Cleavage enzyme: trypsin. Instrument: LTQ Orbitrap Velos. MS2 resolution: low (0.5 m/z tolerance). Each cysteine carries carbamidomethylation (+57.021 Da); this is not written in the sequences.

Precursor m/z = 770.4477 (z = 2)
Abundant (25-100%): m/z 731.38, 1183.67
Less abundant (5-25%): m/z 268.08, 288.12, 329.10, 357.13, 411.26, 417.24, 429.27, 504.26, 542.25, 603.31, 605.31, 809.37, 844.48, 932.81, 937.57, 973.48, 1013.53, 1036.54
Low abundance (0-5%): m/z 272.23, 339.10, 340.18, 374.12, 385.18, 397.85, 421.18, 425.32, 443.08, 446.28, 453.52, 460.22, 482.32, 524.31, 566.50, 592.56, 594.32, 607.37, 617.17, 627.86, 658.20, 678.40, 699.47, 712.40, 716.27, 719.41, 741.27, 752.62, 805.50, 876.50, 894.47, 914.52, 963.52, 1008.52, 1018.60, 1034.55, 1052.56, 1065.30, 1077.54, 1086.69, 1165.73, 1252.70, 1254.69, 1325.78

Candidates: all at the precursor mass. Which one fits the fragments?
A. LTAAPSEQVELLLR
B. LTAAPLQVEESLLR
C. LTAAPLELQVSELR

C, namely LTAAPLELQVSELR. The b and y ions that match come to 9 for A, 12 for B and 18 for C.

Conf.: 99%
Fragment annotation: 268.08 [b(3)-H2O], 288.12 [y(2)], 329.10 [a(4)], 339.10 [b(4)-H2O], 357.13 [b(4)], 417.24 [y(3)], 504.26 [y(4)], 603.31 [y(5)], 627.86 [y(11) 2+], 678.40 [b(7)-H2O], 731.38 [y(6)], 809.37 [b(8)], 844.48 [y(7)], 937.57 [b(9)], 973.48 [y(8)], 1018.60 [b(10)-H2O], 1036.54 [b(10)], 1086.69 [y(9)], 1165.73 [y(10)-H2O], 1183.67 [y(10)], 1252.70 [b(12)], 1254.69 [y(11)], 1325.78 [y(12)]